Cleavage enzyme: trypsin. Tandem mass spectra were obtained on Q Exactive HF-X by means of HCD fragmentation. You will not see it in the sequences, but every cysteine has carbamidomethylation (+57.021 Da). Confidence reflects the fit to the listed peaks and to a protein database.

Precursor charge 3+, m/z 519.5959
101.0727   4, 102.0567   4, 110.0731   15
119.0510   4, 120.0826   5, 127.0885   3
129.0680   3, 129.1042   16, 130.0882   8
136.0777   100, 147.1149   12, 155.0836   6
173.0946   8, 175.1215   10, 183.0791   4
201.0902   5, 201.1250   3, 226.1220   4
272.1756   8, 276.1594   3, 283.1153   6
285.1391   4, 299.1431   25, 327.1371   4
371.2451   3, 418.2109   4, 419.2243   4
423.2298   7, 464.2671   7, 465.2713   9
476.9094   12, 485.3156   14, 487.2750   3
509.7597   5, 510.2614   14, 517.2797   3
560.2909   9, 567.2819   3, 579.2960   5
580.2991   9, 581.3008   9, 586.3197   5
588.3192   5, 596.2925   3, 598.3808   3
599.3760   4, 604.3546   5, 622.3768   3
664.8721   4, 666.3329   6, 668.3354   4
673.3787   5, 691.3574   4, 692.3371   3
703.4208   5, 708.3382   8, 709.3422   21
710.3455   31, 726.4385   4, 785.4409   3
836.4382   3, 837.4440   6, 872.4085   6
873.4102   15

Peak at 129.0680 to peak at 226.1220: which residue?
The spacing of 97.0540 matches proline (P), whose residue mass is 97.0528.

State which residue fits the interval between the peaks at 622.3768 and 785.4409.
Between the peaks lies a gap of 163.0641, matching tyrosine (Y), for which the residue mass is 163.0633.

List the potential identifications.
AGPCGESLYHPQLK
Estimated confidence: 99%
Competing matches: -

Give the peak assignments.
101.0727 a2, 102.0567 imm(E), 110.0731 imm(H), 129.0680 b2, 129.1042 y1-H2O, 130.0882 y1-NH3, 136.0777 imm(Y), 147.1149 y1, 226.1220 b3, 476.9094 y12^3, 485.3156 y4, 586.3197 y10^2, 622.3768 y5, 666.3329 y11^2, 785.4409 y6